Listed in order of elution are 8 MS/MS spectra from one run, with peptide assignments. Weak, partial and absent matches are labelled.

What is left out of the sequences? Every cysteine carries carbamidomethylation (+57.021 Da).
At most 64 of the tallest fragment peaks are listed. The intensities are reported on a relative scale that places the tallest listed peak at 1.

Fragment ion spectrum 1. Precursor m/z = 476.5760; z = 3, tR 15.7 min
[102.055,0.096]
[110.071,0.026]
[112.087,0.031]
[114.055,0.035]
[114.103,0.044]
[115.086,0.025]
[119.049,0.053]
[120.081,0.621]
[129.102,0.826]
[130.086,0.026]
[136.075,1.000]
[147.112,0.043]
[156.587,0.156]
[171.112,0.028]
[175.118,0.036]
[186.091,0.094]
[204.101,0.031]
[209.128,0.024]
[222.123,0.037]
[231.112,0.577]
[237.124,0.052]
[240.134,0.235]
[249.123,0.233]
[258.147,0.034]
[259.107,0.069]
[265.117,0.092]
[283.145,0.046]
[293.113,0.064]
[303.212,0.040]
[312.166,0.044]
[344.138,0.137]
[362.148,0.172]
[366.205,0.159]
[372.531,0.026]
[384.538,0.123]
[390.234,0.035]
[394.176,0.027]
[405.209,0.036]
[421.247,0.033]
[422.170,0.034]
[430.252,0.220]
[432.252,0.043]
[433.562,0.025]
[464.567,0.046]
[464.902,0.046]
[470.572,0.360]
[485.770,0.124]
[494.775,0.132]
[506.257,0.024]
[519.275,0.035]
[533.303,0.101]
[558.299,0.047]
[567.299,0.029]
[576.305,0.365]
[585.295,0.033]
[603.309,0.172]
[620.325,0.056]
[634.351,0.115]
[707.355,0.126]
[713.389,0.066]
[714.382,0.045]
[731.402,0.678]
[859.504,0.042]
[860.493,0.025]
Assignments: a1 at 102.055 | R-NH3 immonium at 112.087 | F immonium at 120.081 | y1-H2O at 129.102 | y1-NH3 at 130.086 | Y immonium at 136.075 | y1 at 147.112 | a2 at 249.123 | y4-H2O^2 at 258.147 | b2-H2O at 259.107 | int YE-CO at 265.117 | int YE at 293.113 | y2 at 303.212 | y6^2 at 366.205 | y9^3 at 384.538 | y7-H2O^2 at 421.247 | b3-H2O at 422.170 | y7^2 at 430.252 | y3 at 432.252 | y10^3 at 433.562 | prec-H2O^3 at 470.572 | y8-H2O^2 at 485.770 | y8^2 at 494.775 | y4 at 533.303 | y9-H2O^2 at 567.299 | y9^2 at 576.305 | int PTTER at 585.295 | y5 at 634.351 | y6-H2O at 713.389 | y6-NH3 at 714.382 | y6 at 731.402 | y7 at 859.504
Candidate sequences:
#1 EFYEKPTTERK | high
Formula: C64H98N16O21; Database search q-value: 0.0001; Order not shown by the fragments: none

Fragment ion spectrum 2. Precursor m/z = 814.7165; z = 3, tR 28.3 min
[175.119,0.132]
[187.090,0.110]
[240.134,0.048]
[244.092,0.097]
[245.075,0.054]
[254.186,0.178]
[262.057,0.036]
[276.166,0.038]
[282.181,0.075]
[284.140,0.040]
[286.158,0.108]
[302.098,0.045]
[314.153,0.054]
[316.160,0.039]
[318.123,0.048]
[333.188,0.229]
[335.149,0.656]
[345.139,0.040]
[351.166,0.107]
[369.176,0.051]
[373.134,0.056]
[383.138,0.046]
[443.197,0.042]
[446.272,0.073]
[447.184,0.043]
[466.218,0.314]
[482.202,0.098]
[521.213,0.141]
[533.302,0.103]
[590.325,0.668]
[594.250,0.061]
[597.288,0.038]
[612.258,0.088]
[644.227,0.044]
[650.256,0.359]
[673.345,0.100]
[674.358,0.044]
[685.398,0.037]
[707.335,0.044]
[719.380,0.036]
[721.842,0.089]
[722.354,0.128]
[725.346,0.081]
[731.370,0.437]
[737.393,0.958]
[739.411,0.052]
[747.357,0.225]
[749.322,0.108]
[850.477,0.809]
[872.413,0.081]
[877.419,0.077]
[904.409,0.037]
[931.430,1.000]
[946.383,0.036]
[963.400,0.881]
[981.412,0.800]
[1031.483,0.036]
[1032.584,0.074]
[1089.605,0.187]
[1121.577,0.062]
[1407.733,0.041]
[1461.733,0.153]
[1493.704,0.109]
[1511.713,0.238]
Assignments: nothing assigned
Candidate sequences: no reliable match

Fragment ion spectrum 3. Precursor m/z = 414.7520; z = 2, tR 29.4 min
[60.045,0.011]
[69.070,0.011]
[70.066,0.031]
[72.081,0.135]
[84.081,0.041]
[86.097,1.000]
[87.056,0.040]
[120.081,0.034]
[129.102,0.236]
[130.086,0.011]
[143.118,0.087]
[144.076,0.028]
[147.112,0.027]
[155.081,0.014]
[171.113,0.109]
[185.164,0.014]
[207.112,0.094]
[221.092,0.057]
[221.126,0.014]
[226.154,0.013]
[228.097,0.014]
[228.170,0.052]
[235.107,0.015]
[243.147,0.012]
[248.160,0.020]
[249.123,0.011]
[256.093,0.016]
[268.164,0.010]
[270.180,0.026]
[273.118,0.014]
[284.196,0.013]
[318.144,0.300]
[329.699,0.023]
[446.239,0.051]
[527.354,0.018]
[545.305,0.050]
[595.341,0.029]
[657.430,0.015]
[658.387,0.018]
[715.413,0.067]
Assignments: nothing assigned
Candidate sequences: not identified

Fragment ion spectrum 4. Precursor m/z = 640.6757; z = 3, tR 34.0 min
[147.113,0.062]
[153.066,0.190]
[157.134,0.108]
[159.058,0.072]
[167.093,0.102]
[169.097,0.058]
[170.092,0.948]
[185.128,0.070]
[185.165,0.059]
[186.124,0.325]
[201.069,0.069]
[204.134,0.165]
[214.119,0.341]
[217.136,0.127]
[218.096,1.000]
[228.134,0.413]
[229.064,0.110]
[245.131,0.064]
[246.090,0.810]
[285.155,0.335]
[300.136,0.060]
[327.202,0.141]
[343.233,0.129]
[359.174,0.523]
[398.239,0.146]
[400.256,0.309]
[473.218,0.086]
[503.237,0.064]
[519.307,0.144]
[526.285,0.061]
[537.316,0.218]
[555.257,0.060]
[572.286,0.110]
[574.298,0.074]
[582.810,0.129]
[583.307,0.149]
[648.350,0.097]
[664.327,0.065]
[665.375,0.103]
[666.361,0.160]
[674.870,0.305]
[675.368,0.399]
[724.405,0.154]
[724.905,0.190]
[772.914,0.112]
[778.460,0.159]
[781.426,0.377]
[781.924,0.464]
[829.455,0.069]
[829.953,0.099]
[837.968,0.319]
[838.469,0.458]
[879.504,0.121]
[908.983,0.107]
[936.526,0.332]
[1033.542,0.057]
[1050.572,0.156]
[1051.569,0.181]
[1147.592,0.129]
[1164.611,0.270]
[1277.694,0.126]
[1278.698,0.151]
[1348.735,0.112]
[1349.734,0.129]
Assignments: nothing assigned
Candidate sequences: no confident match

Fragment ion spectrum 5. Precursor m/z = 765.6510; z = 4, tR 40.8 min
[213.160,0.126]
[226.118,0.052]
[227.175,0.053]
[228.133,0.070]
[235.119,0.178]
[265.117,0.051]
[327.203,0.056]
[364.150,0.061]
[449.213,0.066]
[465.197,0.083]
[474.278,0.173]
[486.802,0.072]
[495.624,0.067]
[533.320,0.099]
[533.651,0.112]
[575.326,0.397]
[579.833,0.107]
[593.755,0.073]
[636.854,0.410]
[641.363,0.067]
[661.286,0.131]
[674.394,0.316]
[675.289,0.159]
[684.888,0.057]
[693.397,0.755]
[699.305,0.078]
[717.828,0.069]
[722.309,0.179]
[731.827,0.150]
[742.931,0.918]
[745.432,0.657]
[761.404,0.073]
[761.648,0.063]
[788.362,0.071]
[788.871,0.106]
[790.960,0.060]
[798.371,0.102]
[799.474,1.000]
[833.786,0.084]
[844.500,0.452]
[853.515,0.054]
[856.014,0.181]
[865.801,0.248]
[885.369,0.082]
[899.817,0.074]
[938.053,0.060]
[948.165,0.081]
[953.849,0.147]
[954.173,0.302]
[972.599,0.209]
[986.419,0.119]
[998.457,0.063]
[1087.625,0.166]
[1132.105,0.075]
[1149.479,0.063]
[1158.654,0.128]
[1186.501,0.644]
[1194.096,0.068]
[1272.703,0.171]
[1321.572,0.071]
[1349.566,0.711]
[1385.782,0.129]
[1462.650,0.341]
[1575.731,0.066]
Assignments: int IV at 213.160 | int II at 227.175 | int LN at 228.133 | int PH at 235.119 | int YT at 265.117 | int VLN at 327.203 | b3 at 364.150 | int PHVD at 449.213 | b4 at 465.197 | y4 at 474.278 | y9^2 at 486.802 | y14^3 at 495.624 | y15^3 at 533.320 | y15^3 isotope at 533.651 | y5 at 575.326 | y11^2 at 579.833 | b11^2 at 593.755 | y12^2 at 636.854 | y6 at 674.394 | b12^2 at 675.289 | y13-NH3^2 at 684.888 | y13^2 at 693.397 | b6 at 699.305 | b13^2 at 731.827 | y14^2 at 742.931 | y7 at 745.432 | y15-NH3^2 at 790.960 | b7 at 798.371 | y15^2 at 799.474 | y8 at 844.500 | y16^2 at 856.014 | y24^3 at 865.801 | y9 at 972.599 | y10 at 1087.625 | y11 at 1158.654 | b11 at 1186.501 | y12 at 1272.703 | a12 at 1321.572 | b12 at 1349.566 | y13 at 1385.782 | b13 at 1462.650 | b14 at 1575.731
Candidate sequences:
#1 AEYTPHVDTGDYIIVLNADKVAVTGNKR | high
Formula: C135H215N37O44; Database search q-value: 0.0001; Order not shown by the fragments: A1-Y3, P5-H6, D8-D11, G25-R28

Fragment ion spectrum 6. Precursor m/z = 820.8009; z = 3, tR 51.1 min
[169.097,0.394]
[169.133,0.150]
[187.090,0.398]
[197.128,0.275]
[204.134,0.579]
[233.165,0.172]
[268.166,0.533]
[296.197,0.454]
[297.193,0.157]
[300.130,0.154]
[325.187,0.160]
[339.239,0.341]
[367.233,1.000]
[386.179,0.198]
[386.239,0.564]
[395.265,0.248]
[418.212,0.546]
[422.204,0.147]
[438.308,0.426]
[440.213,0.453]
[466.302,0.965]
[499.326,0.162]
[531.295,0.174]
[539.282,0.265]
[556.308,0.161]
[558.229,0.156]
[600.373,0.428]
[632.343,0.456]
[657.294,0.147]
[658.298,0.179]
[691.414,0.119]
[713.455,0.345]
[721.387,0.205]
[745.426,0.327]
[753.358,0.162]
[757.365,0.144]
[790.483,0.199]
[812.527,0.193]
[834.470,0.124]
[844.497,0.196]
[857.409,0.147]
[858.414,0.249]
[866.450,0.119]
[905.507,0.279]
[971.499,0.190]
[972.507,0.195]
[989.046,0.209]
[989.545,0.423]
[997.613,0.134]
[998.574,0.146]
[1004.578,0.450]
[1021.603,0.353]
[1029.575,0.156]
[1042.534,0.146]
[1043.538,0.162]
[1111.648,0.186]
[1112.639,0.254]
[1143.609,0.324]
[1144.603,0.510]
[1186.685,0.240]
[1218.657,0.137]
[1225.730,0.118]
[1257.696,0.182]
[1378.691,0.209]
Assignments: nothing assigned
Candidate sequences: no confident match

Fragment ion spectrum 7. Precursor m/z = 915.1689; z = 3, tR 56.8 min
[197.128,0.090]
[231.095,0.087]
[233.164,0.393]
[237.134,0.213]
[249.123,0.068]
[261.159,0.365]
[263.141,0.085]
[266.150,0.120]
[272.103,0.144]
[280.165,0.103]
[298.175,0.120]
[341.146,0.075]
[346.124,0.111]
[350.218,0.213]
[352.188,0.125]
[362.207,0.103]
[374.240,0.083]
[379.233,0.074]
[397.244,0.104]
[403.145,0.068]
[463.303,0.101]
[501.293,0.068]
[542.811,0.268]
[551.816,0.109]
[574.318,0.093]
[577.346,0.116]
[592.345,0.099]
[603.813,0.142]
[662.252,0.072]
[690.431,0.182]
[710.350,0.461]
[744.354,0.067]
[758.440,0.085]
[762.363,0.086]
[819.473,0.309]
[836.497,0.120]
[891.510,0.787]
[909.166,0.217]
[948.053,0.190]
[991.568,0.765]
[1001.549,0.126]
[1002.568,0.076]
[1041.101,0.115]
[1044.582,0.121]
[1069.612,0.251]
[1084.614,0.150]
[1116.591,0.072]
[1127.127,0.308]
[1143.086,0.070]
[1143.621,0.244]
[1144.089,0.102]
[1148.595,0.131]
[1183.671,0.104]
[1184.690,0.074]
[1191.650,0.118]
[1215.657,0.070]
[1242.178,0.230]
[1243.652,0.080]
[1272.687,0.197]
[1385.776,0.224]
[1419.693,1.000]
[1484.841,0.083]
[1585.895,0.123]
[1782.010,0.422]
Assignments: int PV at 197.128 | a2 at 233.164 | int FT at 249.123 | b2 at 261.159 | int SIP-H2O at 280.165 | int SIP at 298.175 | int TED at 346.124 | b3 at 362.207 | y3 at 374.240 | int VSIP at 397.244 | int TEDG at 403.145 | b7-H2O at 744.354 | b7 at 762.363 | y16^2 at 891.510 | prec-H2O^3 at 909.166 | y17^2 at 948.053 | y18^2 at 991.568 | y19^2 at 1041.101 | y9 at 1044.582 | y20^2 at 1069.612 | y21^2 at 1127.127 | y22^2 at 1191.650 | y23^2 at 1242.178 | y11 at 1272.687 | y12 at 1385.776 | y13 at 1484.841 | y14 at 1585.895 | y16 at 1782.010
Candidate sequences:
#1 IFTEDGVSIPVTVIEVEANRVTQVK | high
Formula: C122H203N31O40; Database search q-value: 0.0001; Order not shown by the fragments: I1-F2, P10-V11, E15-V16, E17-T22, Q23-K25

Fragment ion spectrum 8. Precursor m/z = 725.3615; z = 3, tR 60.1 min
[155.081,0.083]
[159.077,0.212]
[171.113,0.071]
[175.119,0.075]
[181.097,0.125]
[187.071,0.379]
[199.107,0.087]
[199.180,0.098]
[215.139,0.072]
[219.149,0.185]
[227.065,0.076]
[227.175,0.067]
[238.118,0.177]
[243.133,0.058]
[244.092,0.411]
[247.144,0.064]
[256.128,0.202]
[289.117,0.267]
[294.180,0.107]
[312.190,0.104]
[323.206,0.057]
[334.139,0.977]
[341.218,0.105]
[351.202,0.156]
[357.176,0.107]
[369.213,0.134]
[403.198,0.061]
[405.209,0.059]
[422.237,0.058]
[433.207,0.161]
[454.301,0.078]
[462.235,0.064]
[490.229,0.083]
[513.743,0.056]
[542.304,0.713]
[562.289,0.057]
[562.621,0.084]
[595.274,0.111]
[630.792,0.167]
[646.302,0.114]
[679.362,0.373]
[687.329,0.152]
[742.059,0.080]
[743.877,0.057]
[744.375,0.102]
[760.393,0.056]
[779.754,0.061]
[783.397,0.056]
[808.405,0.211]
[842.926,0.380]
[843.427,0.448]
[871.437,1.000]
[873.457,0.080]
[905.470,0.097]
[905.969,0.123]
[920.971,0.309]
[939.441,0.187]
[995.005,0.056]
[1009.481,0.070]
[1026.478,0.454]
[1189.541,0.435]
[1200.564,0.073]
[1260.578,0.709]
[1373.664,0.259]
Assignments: int GP at 155.081 | a2 at 159.077 | int PT-CO at 171.113 | y1 at 175.119 | int PT-H2O at 181.097 | b2 at 187.071 | int PT at 199.107 | int LI-CO at 199.180 | int TL at 215.139 | int FV-CO at 219.149 | int LI at 227.175 | int GPT-H2O at 238.118 | int FV at 247.144 | int GPT at 256.128 | int PTL-H2O at 294.180 | int PTL at 312.190 | b3 at 334.139 | int GPTL at 369.213 | b4 at 433.207 | a5 at 462.235 | b5 at 490.229 | y10^2 at 513.743 | y6 at 542.304 | y11^2 at 595.274 | y12^2 at 630.792 | y7 at 679.362 | y13^2 at 687.329 | y14^2 at 743.877 | y14^2 isotope at 744.375 | b8-H2O at 783.397 | y8 at 808.405 | y16^2 at 842.926 | y16^2 isotope at 843.427 | y17^2 at 871.437 | y18^2 at 920.971 | y9 at 939.441 | y10 at 1026.478 | y11 at 1189.541 | y12 at 1260.578 | y13 at 1373.664
Candidate sequences:
#1 DAFVGPTLIAYSMEHPGAAAR | high
Formula: C97H148N26O29S; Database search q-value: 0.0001; Order not shown by the fragments: D1-A2, P6-T7, P16-A20

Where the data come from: Enzyme: trypsin. Fragment ions were generated by HCD.